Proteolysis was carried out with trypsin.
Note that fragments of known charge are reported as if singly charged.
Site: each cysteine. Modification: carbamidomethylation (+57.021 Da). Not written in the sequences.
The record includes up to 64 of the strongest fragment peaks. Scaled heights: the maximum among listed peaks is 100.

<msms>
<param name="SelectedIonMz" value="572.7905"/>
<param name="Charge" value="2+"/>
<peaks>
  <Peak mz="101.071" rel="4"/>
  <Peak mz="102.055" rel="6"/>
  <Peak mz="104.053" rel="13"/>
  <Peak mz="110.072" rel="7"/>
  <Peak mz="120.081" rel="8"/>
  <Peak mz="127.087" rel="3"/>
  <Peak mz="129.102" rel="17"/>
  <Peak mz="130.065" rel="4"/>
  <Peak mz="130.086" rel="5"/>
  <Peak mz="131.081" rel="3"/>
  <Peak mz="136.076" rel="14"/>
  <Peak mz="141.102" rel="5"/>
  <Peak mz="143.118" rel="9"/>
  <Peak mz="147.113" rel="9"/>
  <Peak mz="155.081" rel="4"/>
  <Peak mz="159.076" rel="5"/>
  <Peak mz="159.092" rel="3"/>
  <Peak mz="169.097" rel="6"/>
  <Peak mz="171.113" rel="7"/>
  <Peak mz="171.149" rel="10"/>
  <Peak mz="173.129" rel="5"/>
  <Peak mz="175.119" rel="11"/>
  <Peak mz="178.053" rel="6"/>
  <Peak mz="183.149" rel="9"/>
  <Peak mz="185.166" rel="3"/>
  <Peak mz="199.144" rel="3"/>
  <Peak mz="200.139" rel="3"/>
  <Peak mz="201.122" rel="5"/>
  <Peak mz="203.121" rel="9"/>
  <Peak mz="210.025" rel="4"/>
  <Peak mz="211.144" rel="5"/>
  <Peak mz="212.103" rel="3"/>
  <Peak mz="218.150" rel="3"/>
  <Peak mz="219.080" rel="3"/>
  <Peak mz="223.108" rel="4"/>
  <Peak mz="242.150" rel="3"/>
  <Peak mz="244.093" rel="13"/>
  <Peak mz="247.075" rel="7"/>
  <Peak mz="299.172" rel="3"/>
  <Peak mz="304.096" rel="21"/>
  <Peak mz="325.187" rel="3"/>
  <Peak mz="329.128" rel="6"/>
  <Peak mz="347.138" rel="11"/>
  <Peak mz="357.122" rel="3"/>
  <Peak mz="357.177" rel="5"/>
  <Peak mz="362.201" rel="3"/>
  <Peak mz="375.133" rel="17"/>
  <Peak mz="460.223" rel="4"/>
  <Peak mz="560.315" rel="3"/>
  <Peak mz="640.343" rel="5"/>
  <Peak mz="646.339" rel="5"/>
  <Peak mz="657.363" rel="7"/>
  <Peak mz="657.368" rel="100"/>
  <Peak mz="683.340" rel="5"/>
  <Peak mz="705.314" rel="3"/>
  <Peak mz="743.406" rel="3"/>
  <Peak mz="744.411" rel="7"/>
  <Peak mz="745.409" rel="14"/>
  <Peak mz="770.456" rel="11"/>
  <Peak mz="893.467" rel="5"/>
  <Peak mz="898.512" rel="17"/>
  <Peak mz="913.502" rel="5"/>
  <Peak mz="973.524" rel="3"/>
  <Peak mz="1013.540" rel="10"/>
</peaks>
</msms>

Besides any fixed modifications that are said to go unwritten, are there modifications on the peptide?
No modifications to list.

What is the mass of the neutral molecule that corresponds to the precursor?
Evaluating 2 × (m/z − 1.00728) gives 1143.566 Da.

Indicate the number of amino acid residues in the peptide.
It contains 11 residues.

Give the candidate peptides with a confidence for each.
MDGAIPNLSAR
How sure: firm

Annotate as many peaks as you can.
104.053 = immonium M; 131.081 = internal-SA-CO; 159.076 = internal-SA; 173.129 = internal-LS-CO; 175.119 = y(1); 183.149 = internal-IP-CO; 201.122 = internal-LS; 211.144 = internal-IP; 212.103 = internal-PN; 219.080 = a(2); 242.150 = internal-GAI; 244.093 = internal-DGA; 247.075 = b(2); 304.096 = b(3); 325.187 = internal-IPN; 347.138 = a(4); 357.122 = b(4)-H2O; 357.177 = internal-DGAI; 375.133 = b(4); 560.315 = y(5); 640.343 = y(6)-NH3; 657.368 = y(6); 770.456 = y(7); 898.512 = y(9); 1013.540 = y(10)

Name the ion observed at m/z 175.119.
m/z 175.119 is labelled y(1), which refers to the last residue (R), charge 1+.

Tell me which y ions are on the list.
y1, y5, y6, y7, y9 and y10.

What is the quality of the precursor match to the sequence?
Calc. m/z 572.7926, error -3.7 ppm.